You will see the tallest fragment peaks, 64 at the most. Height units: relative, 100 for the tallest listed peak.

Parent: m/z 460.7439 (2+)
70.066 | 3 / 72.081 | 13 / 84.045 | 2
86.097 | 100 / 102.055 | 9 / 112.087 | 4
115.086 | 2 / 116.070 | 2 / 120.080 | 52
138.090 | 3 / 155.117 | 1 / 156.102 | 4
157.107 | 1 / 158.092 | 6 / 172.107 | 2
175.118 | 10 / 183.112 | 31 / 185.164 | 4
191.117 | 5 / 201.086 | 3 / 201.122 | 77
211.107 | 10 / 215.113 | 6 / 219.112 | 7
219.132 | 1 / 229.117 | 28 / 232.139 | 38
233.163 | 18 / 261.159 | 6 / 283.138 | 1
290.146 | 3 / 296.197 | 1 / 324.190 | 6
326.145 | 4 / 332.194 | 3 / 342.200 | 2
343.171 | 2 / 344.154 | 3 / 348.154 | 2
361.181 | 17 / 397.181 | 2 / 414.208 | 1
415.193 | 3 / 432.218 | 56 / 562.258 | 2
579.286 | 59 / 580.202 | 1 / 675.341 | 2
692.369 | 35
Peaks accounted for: 72.081 [immonium V] | 84.045 [immonium E-H2O] | 86.097 [immonium L/I] | 102.055 [a1] | 112.087 [immonium R-NH3] | 120.080 [immonium F] | 157.107 [y1-H2O] | 158.092 [y1-NH3] | 175.118 [y1] | 191.117 [int FA-CO] | 201.086 [int AE] | 201.122 [a2] | 211.107 [b2-H2O] | 215.113 [y2-NH3] | 219.112 [int FA] | 229.117 [b2] | 232.139 [y2] | 233.163 [int LF-CO] | 261.159 [int LF] | 290.146 [y5++] | 324.190 [b3-H2O] | 332.194 [int LFA] | 342.200 [b3] | 343.171 [y3-H2O] | 344.154 [y3-NH3] | 348.154 [int FAE] | 361.181 [y3] | 414.208 [y4-H2O] | 415.193 [y4-NH3] | 432.218 [y4] | 562.258 [y5-NH3] | 579.286 [y5] | 675.341 [y6-NH3] | 692.369 [y6]
Potential peptides:
#1 EVLFAEGR, probability 99%
Modifications: none
Theoretical neutral mass: 919.4763 Da
Mass error: -3.3 ppm
Matched intensity: 90%
Bond coverage: 6 of 7
Protein match: RND efflux system, membrane fusion protein (NITMOv2_0024, A0A0K2G6A9)
Protein positions: 83-90
Species: Nitrospira moscoviensis
Measured neutral mass: 919.473 Da

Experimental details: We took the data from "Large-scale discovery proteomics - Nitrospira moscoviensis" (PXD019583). The sample was prepared from Nitrospira moscoviensis. Sample conditions: run type: fraction series; strain: M-1; genome: NZ_CP011801.1; material: cells; medium: NOB mineral salts medium with nitrite; setting: membrane bioreactor, steady state; extract: soluble protein fraction, high pH reversed-phase fractionated; fraction: high pH fraction 2. The peptides come from proteins digested with trypsin. Instrument: Q Exactive.